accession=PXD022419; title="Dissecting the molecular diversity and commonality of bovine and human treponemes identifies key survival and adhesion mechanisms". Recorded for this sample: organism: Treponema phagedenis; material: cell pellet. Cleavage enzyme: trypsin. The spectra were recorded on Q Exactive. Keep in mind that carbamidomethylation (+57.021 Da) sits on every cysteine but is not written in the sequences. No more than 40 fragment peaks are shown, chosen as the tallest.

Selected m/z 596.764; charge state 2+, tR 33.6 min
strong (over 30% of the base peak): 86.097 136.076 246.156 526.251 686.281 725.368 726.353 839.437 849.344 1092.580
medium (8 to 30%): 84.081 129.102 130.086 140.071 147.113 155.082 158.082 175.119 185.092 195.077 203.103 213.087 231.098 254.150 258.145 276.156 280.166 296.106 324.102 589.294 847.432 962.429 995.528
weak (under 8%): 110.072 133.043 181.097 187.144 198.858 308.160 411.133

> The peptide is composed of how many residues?
Residues: 9.

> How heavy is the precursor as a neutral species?
1191.513 Da, found by subtracting 1.00728 from the m/z and multiplying the difference by 2.

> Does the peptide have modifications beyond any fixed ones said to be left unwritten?
No, nothing to report.

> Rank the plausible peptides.
ETIYCYSEK
Estimated probability: 99%
Could also be: nothing close

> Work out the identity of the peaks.
y6 = 849.34; Imm-L/I = 86.10; y5 = 686.28; Imm-Y = 136.08; y4 = 526.25; int. YC = 324.10; b2-H2O = 213.09; y1-H2O = 129.10; y1 = 147.11; y7 = 962.43; int. YC-CO = 296.11; a2 = 203.10; Imm-K-NH3 = 84.08; b2 = 231.10; y1-NH3 = 130.09; y2 = 276.16; y2-H2O = 258.15; Imm-C(cam) = 133.04; int. CYS = 411.13